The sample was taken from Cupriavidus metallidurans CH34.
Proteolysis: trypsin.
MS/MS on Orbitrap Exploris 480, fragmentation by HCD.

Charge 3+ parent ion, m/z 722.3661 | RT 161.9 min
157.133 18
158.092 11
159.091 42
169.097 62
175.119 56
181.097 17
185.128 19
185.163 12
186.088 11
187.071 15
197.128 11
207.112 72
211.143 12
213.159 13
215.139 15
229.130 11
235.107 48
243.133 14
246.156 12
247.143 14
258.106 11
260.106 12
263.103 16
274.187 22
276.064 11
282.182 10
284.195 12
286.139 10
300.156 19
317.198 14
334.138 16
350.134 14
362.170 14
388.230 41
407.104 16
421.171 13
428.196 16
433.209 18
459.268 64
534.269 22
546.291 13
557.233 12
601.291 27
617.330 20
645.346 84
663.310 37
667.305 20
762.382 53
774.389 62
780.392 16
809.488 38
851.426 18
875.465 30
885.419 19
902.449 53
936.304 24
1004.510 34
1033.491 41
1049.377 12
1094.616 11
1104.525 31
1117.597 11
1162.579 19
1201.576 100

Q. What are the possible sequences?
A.
1. AYADFVLALPAMQEWAAAAR (confidence 0.99)

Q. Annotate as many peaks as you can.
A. 1201.576 -> y11; 645.346 -> y6; 207.112 -> a2; 459.268 -> y5; 774.389 -> y7; 169.097 -> internal PA; 175.119 -> y1; 902.449 -> y8; 762.382 -> b7-18; 235.107 -> b2; 159.091 -> immonium W; 388.230 -> y4; 1033.491 -> y9; 1104.525 -> y10; 601.291 -> y11^2+; 667.305 -> b6; 185.128 -> internal LA; 885.419 -> y8-17; 851.426 -> b8; 433.209 -> internal ADFV; 157.133 -> internal LA-28; 334.138 -> internal ADF; 780.392 -> b7; 428.196 -> internal PAMQ; 263.103 -> internal DF; 187.071 -> internal AD; 247.143 -> internal FV; 362.170 -> internal DFV; 350.134 -> internal YAD; 213.159 -> internal VL; 421.171 -> b4; 260.106 -> internal MQ; 284.195 -> internal VLA; 211.143 -> internal LP; 246.156 -> y2; 185.163 -> internal VL-28; 158.092 -> y1-17; 229.130 -> y2-17; 258.106 -> internal QE; 282.182 -> internal ALP
Probable second peptide in the scan: C[+57.0215]DMVDDAELLELVEMEVR, charge 3, m/z 722.66; its peaks: 274.187 -> y2; 276.064 -> b2; 407.104 -> b3; 534.269 -> y4; 663.310 -> y5; 875.465 -> y7; 936.304 -> b8; 1004.510 -> y8; 1117.597 -> y9